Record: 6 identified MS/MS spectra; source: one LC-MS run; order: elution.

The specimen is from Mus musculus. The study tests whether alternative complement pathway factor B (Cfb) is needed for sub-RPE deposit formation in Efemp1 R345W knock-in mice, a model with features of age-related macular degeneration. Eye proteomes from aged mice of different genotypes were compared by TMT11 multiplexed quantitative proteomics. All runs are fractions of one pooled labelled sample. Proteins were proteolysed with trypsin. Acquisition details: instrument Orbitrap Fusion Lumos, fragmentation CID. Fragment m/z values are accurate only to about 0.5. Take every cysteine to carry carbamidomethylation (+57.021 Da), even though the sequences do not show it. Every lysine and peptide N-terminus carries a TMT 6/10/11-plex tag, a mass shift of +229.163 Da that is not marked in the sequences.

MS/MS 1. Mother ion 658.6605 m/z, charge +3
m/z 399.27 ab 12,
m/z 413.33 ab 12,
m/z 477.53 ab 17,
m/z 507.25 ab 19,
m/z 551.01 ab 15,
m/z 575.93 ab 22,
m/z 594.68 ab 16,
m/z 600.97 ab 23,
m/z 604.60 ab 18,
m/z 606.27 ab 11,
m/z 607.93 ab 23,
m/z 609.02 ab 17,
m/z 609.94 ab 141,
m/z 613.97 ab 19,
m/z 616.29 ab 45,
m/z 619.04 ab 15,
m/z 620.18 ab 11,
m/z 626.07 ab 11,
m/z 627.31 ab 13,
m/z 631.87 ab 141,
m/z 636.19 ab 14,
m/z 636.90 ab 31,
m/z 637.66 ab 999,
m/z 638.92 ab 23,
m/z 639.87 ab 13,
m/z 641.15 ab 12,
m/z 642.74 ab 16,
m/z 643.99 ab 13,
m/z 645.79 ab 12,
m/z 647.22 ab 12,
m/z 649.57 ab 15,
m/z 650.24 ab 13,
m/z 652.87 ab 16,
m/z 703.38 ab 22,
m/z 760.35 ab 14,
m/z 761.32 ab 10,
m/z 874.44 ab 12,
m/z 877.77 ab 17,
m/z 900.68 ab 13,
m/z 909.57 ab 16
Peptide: RFYEQM[Oxidation]NGPVTSGSR, probability 90%
Cleavages seen: 2 of 14
Fragment ions: 703.38 = y7, 607.93 = b7²⁺

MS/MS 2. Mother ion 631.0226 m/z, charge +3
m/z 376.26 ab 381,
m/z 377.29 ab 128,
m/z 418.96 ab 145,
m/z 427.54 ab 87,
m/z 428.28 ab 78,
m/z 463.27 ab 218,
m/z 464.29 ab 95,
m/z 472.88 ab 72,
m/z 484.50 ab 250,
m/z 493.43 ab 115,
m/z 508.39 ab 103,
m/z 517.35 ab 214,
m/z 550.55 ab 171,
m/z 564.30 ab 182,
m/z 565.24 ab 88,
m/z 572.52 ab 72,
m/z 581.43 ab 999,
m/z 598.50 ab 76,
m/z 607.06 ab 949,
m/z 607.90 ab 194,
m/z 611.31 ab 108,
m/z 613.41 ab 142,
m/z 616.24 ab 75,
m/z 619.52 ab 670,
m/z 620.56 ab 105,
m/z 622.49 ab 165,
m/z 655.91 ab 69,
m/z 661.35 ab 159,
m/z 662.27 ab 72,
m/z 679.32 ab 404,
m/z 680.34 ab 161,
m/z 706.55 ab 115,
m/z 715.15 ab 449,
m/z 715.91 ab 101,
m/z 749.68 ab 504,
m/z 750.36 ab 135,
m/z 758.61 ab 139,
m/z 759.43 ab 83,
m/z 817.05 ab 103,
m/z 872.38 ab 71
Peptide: GPQVSSSLNLDTSK, probability 90%
Cleavages seen: 8 of 13
Fragment ions: 376.26 = y1, 463.27 = y2, 564.30 = y3, 679.32 = y4, 611.31 = b4, 872.38 = b7, 493.43 = b8²⁺, 550.55 = b9²⁺, 607.06 = b10²⁺, 715.15 = b12²⁺, 758.61 = b13²⁺, 661.35 = y4-H2O, 377.29 = y1 13C, 565.24 = y3 13C

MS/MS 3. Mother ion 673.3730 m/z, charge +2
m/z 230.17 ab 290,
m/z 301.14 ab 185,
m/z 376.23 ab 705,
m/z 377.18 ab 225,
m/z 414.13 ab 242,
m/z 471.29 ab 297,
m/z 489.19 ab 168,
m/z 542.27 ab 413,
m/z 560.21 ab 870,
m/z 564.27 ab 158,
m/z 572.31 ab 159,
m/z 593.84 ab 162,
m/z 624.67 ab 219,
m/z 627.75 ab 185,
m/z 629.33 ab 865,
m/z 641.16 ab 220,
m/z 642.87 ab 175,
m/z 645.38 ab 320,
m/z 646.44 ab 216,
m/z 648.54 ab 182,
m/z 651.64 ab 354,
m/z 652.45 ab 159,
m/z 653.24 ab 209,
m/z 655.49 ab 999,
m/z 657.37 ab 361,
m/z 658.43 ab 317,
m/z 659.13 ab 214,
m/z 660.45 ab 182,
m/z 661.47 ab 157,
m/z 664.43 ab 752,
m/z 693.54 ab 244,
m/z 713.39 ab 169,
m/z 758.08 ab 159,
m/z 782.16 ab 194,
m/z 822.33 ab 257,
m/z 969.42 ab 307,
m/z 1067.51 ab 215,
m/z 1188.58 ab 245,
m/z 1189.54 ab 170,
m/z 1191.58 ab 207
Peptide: FFEETSK, probability 95%
Cleavages seen: 5 of 6
Fragment ions: 376.23 = y1, 564.27 = y3, 822.33 = y5, 969.42 = y6, 377.18 = b1, 653.24 = b3, 664.43 = p-H2O²⁺

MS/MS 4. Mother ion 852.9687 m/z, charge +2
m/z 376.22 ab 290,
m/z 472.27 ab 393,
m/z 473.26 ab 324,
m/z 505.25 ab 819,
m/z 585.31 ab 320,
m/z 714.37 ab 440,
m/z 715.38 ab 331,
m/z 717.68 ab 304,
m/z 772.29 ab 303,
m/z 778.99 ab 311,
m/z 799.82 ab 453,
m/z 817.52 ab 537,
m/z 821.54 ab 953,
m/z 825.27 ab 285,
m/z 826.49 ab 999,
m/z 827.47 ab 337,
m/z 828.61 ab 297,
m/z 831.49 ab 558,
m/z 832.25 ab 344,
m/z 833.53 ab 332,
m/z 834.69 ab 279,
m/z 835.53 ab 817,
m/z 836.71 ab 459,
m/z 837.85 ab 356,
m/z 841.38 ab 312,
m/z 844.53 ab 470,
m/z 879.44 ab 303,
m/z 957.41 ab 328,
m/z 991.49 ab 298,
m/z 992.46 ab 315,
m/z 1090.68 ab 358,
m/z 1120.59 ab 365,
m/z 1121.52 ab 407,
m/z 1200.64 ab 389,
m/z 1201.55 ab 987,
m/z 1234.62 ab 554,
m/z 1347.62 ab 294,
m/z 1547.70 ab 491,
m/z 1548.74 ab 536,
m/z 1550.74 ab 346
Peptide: EILELEEDEK, probability 99%
Cleavages seen: 5 of 9
Fragment ions: 376.22 = y1, 505.25 = y2, 991.49 = y6, 1120.59 = y7, 472.27 = b2, 585.31 = b3, 714.37 = b4, 1200.64 = b8

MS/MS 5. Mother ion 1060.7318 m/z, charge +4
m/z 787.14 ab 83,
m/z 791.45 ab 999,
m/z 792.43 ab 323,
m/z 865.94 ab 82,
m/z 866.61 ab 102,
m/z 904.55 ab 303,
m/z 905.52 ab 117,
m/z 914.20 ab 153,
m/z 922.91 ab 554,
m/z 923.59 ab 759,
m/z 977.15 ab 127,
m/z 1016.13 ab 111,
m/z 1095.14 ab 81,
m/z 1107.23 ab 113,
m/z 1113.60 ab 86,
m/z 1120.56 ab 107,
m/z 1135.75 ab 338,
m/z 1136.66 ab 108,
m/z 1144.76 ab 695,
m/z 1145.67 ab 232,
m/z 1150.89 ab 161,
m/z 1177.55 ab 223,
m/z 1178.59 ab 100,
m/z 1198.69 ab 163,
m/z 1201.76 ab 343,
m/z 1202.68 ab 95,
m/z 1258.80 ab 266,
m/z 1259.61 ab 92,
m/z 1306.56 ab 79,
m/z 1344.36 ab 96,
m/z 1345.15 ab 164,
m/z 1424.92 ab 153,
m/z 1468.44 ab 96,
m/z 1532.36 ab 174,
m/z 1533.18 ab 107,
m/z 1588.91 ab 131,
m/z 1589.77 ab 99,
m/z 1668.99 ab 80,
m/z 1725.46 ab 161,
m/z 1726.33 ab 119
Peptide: VYDESIQLEHEGTNPCSVNNGDCSQLCLPTSETTR, probability 90%
Cleavages seen: 11 of 34
Fragment ions: 791.45 = y7, 904.55 = y8, 977.15 = y17²⁺, 1198.69 = y21²⁺, 787.14 = b11²⁺, 865.94 = b13²⁺, 922.91 = b14²⁺, 1095.14 = b17²⁺, 1144.76 = b18²⁺, 1201.76 = b19²⁺, 1258.80 = b20²⁺, 1424.92 = b23²⁺, 1468.44 = b24²⁺, 1668.99 = b27²⁺, 1725.46 = b28²⁺, 1135.75 = b18-H2O²⁺, 1177.55 = y10 or b8, 1532.36 = y27²⁺ or b25²⁺, 1588.91 = y28²⁺ or b26²⁺, 792.43 = y7 13C, 905.52 = y8 13C

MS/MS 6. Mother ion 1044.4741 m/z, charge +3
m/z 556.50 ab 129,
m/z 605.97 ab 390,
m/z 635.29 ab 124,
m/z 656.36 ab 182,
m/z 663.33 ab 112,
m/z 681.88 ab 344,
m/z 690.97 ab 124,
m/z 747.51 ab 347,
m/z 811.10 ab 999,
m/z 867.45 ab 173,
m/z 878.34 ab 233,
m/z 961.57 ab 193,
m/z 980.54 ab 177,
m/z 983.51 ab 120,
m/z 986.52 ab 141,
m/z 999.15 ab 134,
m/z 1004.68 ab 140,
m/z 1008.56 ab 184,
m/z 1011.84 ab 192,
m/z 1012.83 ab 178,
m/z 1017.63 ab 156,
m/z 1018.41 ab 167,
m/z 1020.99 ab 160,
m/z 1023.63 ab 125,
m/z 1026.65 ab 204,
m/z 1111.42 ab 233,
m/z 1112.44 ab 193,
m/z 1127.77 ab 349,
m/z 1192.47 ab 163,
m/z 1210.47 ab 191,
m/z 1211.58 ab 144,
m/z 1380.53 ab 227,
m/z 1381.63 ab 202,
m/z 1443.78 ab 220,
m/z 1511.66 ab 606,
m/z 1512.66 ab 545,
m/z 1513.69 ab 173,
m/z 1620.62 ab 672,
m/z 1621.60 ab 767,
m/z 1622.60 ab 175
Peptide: FNGDFGDEVTSIPDSESNLDQNCVSR, probability 90%
Cleavages seen: 7 of 25
Fragment ions: 878.34 = y7, 1192.47 = y10, 1620.62 = y14, 811.10 = y14²⁺, 663.33 = b4, 1111.42 = b8, 1210.47 = b9, 605.97 = b9²⁺, 656.36 = b10²⁺, 1511.66 = b12, 1127.77 = b19²⁺, 1380.53 = b11-H2O, 635.29 = y5 or a4, 867.45 = y15²⁺ or b6, 961.57 = y17²⁺ or b16-H2O²⁺, 1112.44 = b8 13C, 1211.58 = b9 13C, 1381.63 = b11-H2O 13C, 1512.66 = b12 13C, 1621.60 = y14 13C